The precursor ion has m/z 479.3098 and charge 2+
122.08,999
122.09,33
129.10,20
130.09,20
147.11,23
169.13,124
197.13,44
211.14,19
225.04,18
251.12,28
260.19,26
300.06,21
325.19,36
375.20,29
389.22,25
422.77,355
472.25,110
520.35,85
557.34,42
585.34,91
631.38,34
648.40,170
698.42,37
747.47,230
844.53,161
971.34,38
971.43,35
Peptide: LPVQFLLK
Estimated probability: 99%
Precursor mass error: -0.9 ppm; Share of listed intensity explained: 59%; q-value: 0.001; From protein: Uncharacterized protein (SS50377_15783, V6LIE4); Neutral mass: 956.605 Da; Order taken from the database: none
Ions assigned:
  129.10 y1-H2O
  130.09 y1-NH3
  147.11 y1
  169.13 int. PV-CO
  197.13 int. PV
  211.14 b2
  260.19 y2
  325.19 int. PVQ
  375.20 int. VQF
  389.22 int. QFL
  422.77 y7++
  472.25 int. PVQF
  520.35 y4
  557.34 a5
  585.34 b5
  631.38 y5-NH3
  648.40 y5
  698.42 b6
  747.47 y6
  844.53 y7

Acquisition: The sample material stems from Spironucleus salmonicida. Native anti-HA co-immunoprecipitation from wild-type and HA-CHC transgenic S. salmonicida trophozoites without cross-linking; SDS-PAGE, Instant blue staining, in-gel trypsin digestion; label-free LC-MS/MS on Orbitrap Fusion Lumos; Scaffold spectral-count filtering. Sample details: extract: native anti-HA co-immunoprecipitation eluate. Proteins were digested with trypsin. MS instrument: Orbitrap Fusion Lumos.